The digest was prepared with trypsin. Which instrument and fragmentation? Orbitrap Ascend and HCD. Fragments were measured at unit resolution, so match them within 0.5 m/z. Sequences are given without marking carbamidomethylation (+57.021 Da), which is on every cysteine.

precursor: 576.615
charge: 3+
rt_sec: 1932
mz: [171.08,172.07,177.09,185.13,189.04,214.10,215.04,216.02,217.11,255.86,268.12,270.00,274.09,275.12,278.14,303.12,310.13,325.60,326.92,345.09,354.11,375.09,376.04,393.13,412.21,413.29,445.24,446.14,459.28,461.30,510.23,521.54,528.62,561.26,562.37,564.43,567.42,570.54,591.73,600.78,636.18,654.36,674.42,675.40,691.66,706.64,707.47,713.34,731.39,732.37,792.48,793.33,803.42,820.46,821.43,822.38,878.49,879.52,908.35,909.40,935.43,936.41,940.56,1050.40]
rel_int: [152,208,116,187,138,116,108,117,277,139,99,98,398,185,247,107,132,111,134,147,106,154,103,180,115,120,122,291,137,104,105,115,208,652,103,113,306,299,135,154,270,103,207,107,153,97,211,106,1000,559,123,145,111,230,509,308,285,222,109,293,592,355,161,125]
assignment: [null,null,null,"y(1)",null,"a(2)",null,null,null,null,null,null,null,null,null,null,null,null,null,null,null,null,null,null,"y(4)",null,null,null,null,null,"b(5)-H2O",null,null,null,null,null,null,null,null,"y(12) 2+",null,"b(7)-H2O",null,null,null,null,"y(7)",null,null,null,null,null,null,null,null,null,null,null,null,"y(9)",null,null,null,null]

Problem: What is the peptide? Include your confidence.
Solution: QLSQAGSFSDGTHGGLR[Label:13C(6)15N(4)] (prob. 99%)

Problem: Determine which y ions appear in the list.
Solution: y1, y4, y7, y9 and y12.